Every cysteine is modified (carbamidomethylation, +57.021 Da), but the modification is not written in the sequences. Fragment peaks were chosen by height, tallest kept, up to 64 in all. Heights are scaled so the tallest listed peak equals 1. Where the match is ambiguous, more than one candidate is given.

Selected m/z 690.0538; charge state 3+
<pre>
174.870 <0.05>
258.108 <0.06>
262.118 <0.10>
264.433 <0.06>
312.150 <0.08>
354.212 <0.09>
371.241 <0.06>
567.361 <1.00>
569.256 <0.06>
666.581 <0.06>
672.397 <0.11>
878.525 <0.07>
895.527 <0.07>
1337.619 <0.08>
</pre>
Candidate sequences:
  FNIDAALESIVNTIPVPVR | 0.60
  another sequence or form | 0.40
Fragment assignments: 371.241: y(3), 567.361: y(5), 895.527: y(8), 262.118: b(2), 354.212: y(3)-NH3, 878.525: y(8)-NH3, 258.108: int(DAA)

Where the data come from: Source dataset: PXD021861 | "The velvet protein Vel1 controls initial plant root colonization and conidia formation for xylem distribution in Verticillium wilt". Organism of origin: Verticillium dahliae JR2. Conditions of this sample: strain: JR2; material: mycelium; medium: potato dextrose medium; time: 72 h growth; extract: GFP-Trap affinity pull-down. Cleaved with trypsin. The experiment used Q Exactive HF as its mass spectrometer. Multiply charged fragments may be listed at their singly charged m/z, since the data were charge-deconvoluted.